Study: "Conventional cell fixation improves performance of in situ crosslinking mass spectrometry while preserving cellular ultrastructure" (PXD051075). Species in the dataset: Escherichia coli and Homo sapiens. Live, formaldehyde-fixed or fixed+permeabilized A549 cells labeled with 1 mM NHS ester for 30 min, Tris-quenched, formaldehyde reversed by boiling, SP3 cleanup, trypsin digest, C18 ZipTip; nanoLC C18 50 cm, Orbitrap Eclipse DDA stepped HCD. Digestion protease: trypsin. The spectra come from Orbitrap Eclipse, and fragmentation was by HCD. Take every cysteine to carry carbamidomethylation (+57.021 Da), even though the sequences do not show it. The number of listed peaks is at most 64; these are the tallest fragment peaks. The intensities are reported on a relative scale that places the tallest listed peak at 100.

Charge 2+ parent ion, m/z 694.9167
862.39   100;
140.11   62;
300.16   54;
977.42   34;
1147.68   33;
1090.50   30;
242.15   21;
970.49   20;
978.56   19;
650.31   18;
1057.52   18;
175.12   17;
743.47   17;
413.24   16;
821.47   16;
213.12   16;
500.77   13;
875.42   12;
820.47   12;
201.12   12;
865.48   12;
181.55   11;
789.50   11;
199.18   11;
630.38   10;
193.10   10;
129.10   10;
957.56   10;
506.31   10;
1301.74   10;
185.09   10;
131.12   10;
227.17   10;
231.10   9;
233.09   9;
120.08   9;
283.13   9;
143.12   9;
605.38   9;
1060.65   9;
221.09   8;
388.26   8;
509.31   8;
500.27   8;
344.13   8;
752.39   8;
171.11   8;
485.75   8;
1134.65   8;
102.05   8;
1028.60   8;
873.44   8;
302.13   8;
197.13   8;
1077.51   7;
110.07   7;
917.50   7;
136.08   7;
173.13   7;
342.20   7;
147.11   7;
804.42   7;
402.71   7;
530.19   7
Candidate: LQSSK(prop)K(prop)VAFLR
How sure: about even
Precursor neutral mass: 1387.819 Da
Peaks accounted for:
ion	m/z
y9	1147.68
b2	242.15
y1	175.12
y6	789.50
y4	506.31
imm F	120.08
y5	605.38
y8	1060.65